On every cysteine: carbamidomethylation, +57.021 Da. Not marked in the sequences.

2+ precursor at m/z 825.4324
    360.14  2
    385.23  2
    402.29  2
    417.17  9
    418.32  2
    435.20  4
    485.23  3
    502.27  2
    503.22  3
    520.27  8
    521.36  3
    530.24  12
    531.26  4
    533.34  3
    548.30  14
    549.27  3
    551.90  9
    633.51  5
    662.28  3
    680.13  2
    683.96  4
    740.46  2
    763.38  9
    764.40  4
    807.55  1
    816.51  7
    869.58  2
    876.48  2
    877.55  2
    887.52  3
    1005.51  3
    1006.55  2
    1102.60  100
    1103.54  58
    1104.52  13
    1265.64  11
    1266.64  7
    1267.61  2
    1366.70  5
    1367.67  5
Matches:
* LGITYPEITEMQVR	0.99
Mods: none; Formula: C73H120N18O23S; Precursor error: +0.5 ppm; Intensity explained: 85%; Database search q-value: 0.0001; Protein match: pyruvate, phosphate dikinase (CHLRE_17g734548v5, A0A2K3CR97); Residues: 754-767; Observed mass: 1648.850 Da; Order not shown by the fragments: L1-I3, Q12-R14
Marked peaks: {"y9": 1102.60, "y9 M+1": 1103.54, "b5": 548.30, "b5-18": 530.24, "y10": 1265.64, "y6": 763.38, "y9^2": 551.90, "a5": 520.27, "p-18^2": 816.51, "y10 M+1": 1266.64, "y11": 1366.70, "y10^2": 633.51, "y11 M+1": 1367.67, "y11^2": 683.96, "y6 M+1": 764.40, "b5 M+1": 549.27, "y5": 662.28, "y4": 533.34, "y8^2": 503.22, "y8": 1005.51, "b8": 887.52, "y7": 876.48, "b8-18": 869.58, "y3": 402.29, "y8 M+1": 1006.55, "y7 M+1": 877.55}

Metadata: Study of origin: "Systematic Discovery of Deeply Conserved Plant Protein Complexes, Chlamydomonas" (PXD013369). The biological source of the sample is Chlamydomonas reinhardtii. The sample: run type: fraction series; material: whole cells; fraction: 50. Proteins were digested with trypsin. Fragmented using CID. Fragment tolerance: 0.5 m/z.